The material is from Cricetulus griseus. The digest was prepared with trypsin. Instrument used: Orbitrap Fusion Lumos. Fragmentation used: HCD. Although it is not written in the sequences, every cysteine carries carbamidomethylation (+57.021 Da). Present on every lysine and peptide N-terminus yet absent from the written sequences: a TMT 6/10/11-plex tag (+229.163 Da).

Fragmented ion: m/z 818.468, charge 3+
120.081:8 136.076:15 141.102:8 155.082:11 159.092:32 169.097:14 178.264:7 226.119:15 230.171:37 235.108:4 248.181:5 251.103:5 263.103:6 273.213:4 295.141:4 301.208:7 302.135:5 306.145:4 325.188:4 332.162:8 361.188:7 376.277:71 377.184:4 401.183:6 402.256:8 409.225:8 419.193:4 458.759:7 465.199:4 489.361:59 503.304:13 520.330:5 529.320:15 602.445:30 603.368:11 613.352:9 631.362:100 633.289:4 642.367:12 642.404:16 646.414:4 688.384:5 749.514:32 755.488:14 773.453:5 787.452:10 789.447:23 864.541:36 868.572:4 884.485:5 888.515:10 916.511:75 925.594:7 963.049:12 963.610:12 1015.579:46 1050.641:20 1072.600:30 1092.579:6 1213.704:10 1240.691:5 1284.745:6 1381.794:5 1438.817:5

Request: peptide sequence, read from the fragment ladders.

Charge 3+ and m/z 818.468 put the neutral mass of the precursor at 2452.382 Da.

Start at 19.018 (water plus a proton) and follow the y series from the C-terminus:
y1 376.277: +357.259 = K(+229.16)
y2 489.361: +113.084 = L/I
y3 602.445: +113.084 = L/I
y4 749.514: +147.069 = F
y5 864.541: +115.027 = D
y6 963.610: +99.069 = V
y7 1050.641: +87.031 = S
y8 1213.704: +163.063 = Y
y9 1284.745: +71.041 = A
y10 1381.794: +97.049 = P
y11 1438.817: +57.023 = G
Beyond the last y ion, up to the whole peptide (MH+): 1014.57 = an unread stretch

Starting from a proton (1.007), the b series reads from the N-terminus:
b1 301.208: +300.201 = A with the terminal +229.16
b2 402.256: +101.048 = T
b3 503.304: +101.048 = T
b4 631.362: +128.058 = Q
b6 916.511: +285.149 = maybe E + R, or V + W; order not shown
b7 1015.579: +99.068 = V
b8 1072.600: +57.021 = G
b10 1240.691: +168.091 = maybe A + P; order not shown

The steps fix ATTQ[285.149]VGPAYSVDFLLK, where a mass stands for residues that they leave open. Any L could be I.

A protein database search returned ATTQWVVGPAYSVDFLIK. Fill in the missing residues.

Gap 285.149 -> WV (285.148)
The peptide's calculated mass is 2452.377 Da.

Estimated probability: 99%
Identified fragments:
b(4): 631.362
b(6): 916.511
y(1): 376.277
y(2): 489.361
b(7): 1015.579
intact tag: 230.171
y(5): 864.541
y(4): 749.514
immonium W: 159.092
y(3): 602.445
b(8): 1072.600
y(7): 1050.641
internal-GPA: 226.119
immonium Y: 136.076
internal-PA: 169.097
b(3): 503.304
y(6): 963.610
internal-GP: 155.082
a(4): 603.368
y(8): 1213.704
a(6): 888.515
b(4)-H2O: 613.352
internal-PA-CO: 141.102
immonium F: 120.081
b(2): 402.256
internal-PAY: 332.162
b(1): 301.208
y(9): 1284.745
internal-DF: 263.103
internal-SVD: 302.135
y(10): 1381.794
y(11): 1438.817
internal-YS: 251.103
b(10): 1240.691
internal-PAYS: 419.193
internal-AY: 235.108
internal-PAYSVD: 633.289
internal-VGPA: 325.188
a(1): 273.213
internal-YSVD: 465.199
Another precursor seems to contribute: DLAILLGMLDPAEKDDKGM(ox)PVTAR (4+, m/z 818.96): b(3) 529.320, b(4) 642.404, b(5) 755.488, b(6) 868.572, b(7) 925.594